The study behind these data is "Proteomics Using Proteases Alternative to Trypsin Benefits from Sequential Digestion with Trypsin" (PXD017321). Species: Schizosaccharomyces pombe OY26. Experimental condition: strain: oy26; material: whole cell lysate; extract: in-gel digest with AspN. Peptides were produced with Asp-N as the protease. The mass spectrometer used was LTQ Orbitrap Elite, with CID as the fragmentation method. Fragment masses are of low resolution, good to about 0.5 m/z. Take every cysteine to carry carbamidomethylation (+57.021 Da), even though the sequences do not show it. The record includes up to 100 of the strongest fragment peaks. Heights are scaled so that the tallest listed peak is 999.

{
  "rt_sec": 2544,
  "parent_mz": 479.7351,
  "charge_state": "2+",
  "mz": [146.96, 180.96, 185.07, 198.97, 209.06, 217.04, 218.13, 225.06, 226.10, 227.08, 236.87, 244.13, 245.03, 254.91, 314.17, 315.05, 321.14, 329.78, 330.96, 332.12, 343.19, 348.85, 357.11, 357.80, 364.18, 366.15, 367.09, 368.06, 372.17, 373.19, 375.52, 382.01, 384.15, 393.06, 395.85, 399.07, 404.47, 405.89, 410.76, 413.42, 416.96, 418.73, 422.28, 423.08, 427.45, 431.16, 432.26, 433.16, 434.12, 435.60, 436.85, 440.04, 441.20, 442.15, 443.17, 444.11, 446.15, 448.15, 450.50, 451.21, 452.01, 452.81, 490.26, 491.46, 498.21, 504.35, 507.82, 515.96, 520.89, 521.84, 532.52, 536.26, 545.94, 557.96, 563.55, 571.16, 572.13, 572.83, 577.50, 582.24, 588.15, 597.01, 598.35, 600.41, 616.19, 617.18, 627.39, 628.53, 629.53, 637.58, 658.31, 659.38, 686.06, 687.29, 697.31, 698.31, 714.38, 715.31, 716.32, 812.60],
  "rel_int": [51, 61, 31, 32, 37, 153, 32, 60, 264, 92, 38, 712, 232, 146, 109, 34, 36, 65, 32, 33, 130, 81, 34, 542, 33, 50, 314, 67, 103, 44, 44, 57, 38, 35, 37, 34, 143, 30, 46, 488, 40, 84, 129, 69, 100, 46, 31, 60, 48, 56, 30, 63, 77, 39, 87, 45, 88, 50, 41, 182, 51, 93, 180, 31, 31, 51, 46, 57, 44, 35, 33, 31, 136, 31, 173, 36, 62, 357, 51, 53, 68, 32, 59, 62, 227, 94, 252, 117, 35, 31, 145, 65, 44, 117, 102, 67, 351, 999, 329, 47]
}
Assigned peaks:
244.13  y2 +PK
343.19  y3 +V
490.26  y4 +F
627.39  y5 +H
714.38  y6 +S
357.80  y6 2+
422.28  y7 2+ +E
245.03  b2 +DE
332.12  b3 +S
616.19  b5 +HF
715.31  b6 +V
226.10  y2-H2O
451.21  b4-H2O
217.04  a2
687.29  a6
314.17  y5 2+ or b3-H2O
697.31  y6-NH3 or b6-H2O
452.01  b4-H2O 13C
491.46  y4 13C
617.18  b5 13C
628.53  y5 13C
716.32  b6 13C
Matches: {"DESHFVPK": 0.99}
Chemical formula: C43H63N11O14; Explained intensity: 49%; Backbone bonds with an ion: 6 of 7; Source protein: ATP-dependent 6-phosphofructokinase (pfk1, O42938); Protein's organism: Schizosaccharomyces pombe